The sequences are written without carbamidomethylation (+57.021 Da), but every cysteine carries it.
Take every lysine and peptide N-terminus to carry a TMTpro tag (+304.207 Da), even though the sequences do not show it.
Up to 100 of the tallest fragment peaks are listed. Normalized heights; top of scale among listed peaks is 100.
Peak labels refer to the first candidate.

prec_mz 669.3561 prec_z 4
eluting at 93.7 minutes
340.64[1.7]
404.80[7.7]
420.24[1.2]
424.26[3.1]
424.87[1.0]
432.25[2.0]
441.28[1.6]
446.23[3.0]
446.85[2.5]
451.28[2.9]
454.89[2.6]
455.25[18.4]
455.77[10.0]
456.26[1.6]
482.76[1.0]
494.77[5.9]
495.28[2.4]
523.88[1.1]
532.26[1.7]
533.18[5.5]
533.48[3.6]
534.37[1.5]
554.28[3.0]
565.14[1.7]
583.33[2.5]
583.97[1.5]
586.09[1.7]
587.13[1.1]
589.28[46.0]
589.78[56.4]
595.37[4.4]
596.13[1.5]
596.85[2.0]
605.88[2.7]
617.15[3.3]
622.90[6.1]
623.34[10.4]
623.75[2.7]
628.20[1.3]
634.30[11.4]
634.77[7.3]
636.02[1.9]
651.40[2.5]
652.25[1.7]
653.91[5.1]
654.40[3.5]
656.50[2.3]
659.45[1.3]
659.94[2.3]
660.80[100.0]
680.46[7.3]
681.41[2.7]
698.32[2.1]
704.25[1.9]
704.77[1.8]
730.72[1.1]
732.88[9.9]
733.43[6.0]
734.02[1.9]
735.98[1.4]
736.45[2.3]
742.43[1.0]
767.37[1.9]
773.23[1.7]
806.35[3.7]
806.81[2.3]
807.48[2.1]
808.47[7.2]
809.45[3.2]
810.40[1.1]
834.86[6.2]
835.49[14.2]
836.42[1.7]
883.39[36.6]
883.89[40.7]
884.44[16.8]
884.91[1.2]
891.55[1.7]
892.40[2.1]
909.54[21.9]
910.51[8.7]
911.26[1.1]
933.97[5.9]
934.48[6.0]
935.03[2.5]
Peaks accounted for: 451.28 y1 +K, 732.88 y10++, 883.89 y13++ +PGF, 589.78 y13+++, 933.97 y14++ +T, 623.34 y14+++, 533.48 b2 +DL, 680.46 b3 +F, 808.47 b4 +Q, 909.54 b5 +T, 455.25 b5++, 634.30 b9++, 534.37 b2 isotope, 681.41 b3 isotope, 809.45 b4 isotope, 910.51 b5 isotope
Candidate sequences:
* DLFQTPGFGDTIDFDHIK [0.99]
Formula: C111[13C]14H186N24[15N]4O36
Theoretical neutral mass: 2673.3936 Da
Bond coverage: 7 of 17
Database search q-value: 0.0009
Protein: Glutathione S-transferase domain protein (KY5_7804c, A0A291QMN9)
Location: 265-282
Species: Streptomyces formicae
Measured neutral mass: 2673.395 Da
Order not fixed by the main ion series: D1-L2, P6-F8, D10-I17

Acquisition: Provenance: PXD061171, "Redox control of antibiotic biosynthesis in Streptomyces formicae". Origin (species): Streptomyces formicae. Conditions of this sample: material: whole-cell biomass; medium: SFM agar; time: 5 days growth. Proteins were proteolysed with trypsin. Instrument: Orbitrap Eclipse (fragmentation by CID). Fragment masses are of low resolution, good to about 0.5 m/z.